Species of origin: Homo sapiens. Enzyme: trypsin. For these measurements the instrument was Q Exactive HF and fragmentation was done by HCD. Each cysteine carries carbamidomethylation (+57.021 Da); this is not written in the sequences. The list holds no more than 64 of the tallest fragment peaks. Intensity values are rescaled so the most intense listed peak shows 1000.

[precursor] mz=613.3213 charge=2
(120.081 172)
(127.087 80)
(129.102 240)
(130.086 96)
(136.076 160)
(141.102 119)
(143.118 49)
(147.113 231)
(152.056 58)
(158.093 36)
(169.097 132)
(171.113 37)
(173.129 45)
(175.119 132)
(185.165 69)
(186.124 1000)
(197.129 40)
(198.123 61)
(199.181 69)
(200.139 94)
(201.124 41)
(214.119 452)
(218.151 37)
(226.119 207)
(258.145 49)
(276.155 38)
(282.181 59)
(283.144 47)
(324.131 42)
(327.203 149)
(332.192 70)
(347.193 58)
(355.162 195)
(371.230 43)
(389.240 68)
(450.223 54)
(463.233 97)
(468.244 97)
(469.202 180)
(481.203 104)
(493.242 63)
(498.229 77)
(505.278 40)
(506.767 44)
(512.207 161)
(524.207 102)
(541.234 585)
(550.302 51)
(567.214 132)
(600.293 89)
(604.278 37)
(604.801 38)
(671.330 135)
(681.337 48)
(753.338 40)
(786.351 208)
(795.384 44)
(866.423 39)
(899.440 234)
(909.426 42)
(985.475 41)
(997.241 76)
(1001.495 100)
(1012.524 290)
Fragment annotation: y1-H2O at 129.10, y1-NH3 at 130.09, y1 at 147.11, a2 at 186.12, y2-H2O at 200.14, y2-NH3 at 201.12, b2 at 214.12, y2 at 218.15, int DAH at 324.13, b3 at 327.20, y3 at 332.19, y8^2+ at 450.22, y4 at 463.23, y9^2+ at 506.77, y5 at 600.29, y6 at 671.33, y7 at 786.35, y8 at 899.44, y9 at 1012.52
Peptide: NVLLDAHMNAK, probability 0.99
Molecular formula: C52H88N16O16S
Matched intensity: 47%
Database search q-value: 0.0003
Measured neutral mass: 1224.628 Da
Termini: one end was not made by the enzyme